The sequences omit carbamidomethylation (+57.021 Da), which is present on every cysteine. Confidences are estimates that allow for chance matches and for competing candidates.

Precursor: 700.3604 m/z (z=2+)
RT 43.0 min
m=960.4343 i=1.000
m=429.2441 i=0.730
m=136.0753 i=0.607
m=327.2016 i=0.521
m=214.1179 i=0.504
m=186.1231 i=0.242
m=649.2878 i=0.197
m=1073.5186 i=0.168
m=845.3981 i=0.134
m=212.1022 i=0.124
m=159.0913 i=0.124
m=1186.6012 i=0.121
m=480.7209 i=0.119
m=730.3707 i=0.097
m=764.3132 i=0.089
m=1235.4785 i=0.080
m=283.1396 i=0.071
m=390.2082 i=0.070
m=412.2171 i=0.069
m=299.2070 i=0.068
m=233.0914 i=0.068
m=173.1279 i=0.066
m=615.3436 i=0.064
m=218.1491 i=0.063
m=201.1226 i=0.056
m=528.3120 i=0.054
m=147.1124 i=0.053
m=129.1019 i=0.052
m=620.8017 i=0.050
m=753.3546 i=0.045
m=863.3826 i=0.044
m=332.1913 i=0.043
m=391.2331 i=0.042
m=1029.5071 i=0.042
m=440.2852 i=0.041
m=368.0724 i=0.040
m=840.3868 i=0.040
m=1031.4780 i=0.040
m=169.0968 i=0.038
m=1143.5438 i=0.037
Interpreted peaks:
m/z 390.21: y_3+
m/z 649.29: y_6+
m/z 764.31: y_7+
m/z 863.38: y_8+
m/z 960.43: y_9+
m/z 480.72: y_9++
m/z 1073.52: y_10+
m/z 1186.60: y_11+
m/z 214.12: b_2+
m/z 327.20: b_3+
m/z 440.29: b_4+
m/z 186.12: a_2+
m/z 299.21: a_3+
Suggested sequence: NVLLPVDGSDQSR (very strong, 99%)
Formula: C58H98N18O22 | Monoisotopic mass: 1398.7103 Da | Share of listed intensity explained: 52% | Precursor neutral mass: 1398.706 Da | Order taken from the database: N1-V2, G8-D10, Q11-R13

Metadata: Derived from Actinia fragacea. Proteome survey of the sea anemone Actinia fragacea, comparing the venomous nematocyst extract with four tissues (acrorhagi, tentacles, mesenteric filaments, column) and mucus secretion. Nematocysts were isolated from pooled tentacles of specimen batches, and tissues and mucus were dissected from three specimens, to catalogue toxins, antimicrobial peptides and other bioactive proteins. The sample: material: nematocysts; extract: SDT buffer protein extract, trypsin digest. Protease: trypsin. The data come from Q Exactive HF.